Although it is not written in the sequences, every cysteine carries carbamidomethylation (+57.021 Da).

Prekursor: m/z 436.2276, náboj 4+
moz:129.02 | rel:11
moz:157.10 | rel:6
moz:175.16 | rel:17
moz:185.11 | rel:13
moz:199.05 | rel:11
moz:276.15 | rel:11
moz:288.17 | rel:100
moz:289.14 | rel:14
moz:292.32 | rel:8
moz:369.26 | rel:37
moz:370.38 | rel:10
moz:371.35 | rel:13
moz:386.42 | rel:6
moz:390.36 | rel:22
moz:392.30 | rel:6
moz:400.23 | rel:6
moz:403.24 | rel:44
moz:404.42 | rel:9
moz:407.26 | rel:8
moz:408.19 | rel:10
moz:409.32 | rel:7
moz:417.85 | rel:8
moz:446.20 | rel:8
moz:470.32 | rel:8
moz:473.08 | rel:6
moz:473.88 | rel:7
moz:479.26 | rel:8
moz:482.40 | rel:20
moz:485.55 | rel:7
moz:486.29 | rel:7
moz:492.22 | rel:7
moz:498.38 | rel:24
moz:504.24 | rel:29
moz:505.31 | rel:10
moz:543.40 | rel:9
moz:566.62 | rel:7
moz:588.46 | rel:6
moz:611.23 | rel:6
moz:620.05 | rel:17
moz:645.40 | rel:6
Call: LVREIAQDFKTDLR, carrying a calcium ion in place of two protons (+37.947 Da) at an undetermined site [90%]
Assignments:
157.10,y1-H2O
175.16,y1
185.11,b3++ or a2
288.17,y2
369.26,b3
370.38,b3 13C
390.36,y6++
403.24,y3
404.42,y3 13C
470.32,a4
482.40,b8++
486.29,y4-H2O
498.38,b4
504.24,y4
505.31,y4 13C
620.05,b10++

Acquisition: Organism: Ovis aries. The sample: strain: Ile-de-France; material: granulosa cells from preovulatory follicles; fraction: gel band 4. Cleaved with trypsin. Analysis was carried out on LTQ Orbitrap Velos. Expect fragment mass errors of up to 0.5 m/z.